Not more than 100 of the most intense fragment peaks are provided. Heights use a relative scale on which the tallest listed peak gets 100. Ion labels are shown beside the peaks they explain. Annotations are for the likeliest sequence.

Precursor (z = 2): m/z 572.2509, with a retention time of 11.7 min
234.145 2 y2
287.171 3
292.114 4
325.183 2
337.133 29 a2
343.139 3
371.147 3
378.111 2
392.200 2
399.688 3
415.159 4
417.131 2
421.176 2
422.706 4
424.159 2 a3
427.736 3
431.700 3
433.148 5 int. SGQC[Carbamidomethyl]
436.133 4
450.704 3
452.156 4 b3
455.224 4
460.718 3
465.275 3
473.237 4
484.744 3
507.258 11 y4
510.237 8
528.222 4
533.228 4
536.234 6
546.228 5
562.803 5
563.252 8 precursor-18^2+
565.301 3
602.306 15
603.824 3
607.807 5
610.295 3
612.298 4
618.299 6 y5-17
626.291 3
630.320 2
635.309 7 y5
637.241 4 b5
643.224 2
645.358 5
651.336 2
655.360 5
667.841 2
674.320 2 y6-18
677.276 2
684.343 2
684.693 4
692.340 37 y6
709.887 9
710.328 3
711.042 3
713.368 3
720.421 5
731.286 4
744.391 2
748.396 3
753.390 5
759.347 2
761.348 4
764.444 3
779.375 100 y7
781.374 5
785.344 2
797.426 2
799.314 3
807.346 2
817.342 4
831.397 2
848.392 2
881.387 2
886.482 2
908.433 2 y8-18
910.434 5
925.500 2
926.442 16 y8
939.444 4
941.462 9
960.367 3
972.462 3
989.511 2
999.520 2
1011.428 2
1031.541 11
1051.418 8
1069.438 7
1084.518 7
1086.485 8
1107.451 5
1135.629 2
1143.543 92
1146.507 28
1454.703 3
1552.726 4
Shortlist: {"[Carbamidomethyl]-C[Carbamidomethyl]FSGQC[Carbamidomethyl]ISK": 0.90}
Theoretical neutral mass: 1142.4849 Da
Error: +2.1 ppm
Matched intensity: 35%
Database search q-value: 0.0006
From protein: Complement component C7 (C7, P10643)
Protein positions: 91-99
Species: Homo sapiens
Precursor neutral mass: 1142.487 Da
Residues the ladder does not order: C6-I7, S8-K9

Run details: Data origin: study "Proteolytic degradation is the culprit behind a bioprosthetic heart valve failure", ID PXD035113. The sample was prepared from Homo sapiens. enzyme=trypsin. Instrument = maXis.